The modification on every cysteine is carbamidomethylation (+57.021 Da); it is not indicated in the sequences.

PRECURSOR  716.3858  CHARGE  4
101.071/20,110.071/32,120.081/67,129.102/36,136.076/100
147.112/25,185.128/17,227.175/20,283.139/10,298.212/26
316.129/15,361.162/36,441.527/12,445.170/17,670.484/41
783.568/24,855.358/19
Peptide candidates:
1. WEEPGQQLYNVEATSYALLALLLLK: high
Formula: C134H208N30O39 | Error: -2.6 ppm | Explained intensity: 72% | Backbone bonds with an ion: 6 of 24 | Protein match: Complement C3 (C3, P01026) | Position in protein: 1220-1244 | Organism: Rattus norvegicus | Neutral mass: 2861.514 Da
Explained peaks:
imm(Q): 101.071
y1-H2O: 129.102
imm(Y): 136.076
y1: 147.112
int(AL): 185.128
int(LL): 227.175
int(PGQ): 283.139
int(ALL): 298.212
b2: 316.129
b3: 445.170
y6: 670.484
y7: 783.568
b7: 855.358

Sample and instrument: Sample: Rattus norvegicus. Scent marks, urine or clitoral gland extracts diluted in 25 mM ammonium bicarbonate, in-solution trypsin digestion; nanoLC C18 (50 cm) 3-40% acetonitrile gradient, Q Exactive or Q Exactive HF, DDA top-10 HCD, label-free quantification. Conditions of this sample: method: nanoLC-MS/MS, data-dependent acquisition, label-free. The digestion used trypsin.